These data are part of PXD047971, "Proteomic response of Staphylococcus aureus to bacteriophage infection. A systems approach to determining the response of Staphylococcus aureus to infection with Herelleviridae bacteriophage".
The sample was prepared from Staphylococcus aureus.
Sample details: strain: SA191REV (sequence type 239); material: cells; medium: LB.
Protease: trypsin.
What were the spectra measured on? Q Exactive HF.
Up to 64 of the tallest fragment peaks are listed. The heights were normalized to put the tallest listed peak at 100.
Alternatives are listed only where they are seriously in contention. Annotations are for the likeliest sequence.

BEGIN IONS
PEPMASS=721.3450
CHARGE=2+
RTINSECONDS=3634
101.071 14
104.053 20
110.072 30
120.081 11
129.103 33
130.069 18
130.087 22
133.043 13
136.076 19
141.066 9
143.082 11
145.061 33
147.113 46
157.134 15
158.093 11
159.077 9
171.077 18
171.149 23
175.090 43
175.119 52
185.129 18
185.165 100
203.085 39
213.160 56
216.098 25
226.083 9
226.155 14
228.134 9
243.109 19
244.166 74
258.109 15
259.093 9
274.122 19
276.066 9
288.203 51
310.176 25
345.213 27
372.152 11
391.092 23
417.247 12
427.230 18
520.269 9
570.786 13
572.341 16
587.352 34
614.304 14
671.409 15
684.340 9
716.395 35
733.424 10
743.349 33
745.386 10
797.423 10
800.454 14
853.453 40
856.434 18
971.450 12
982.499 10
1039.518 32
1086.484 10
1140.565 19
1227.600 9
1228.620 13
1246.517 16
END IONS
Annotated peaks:
m/z 147.113: y_1
m/z 310.176: y_2
m/z 684.340: y_5
m/z 797.423: y_6
m/z 203.085: b_2
m/z 274.122: b_3
m/z 129.103: y_1-H2O
m/z 130.087: y_1-NH3
m/z 733.424: y_6-CH4SO
m/z 175.090: a_2
m/z 101.071: imm(Q)
m/z 104.053: imm(M)
m/z 136.076: imm(Y)
Interpretation: MAANQELM[Oxidation]QVYK
Probability correct: 0.99
Chemical formula: C61H100N16O20S2
Calculated monoisotopic mass: 1440.6741 Da
Matched intensity: 21%
Bond coverage: 6 of 11
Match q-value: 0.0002
Protein: Membrane protein insertase YidC (yidC, P65628)
Species: Staphylococcus aureus
Precursor neutral mass: 1440.675 Da
Order not fixed by the main ion series: M1-A2, N4-E6, M8-V10
Apparently also in the isolation window: VLADNQEVNLTPK (2+), giving b_2 213.160, y_2 244.166, y_3 345.213, y_5 572.341, y_6 671.409, y_7 800.454, y_11 1228.620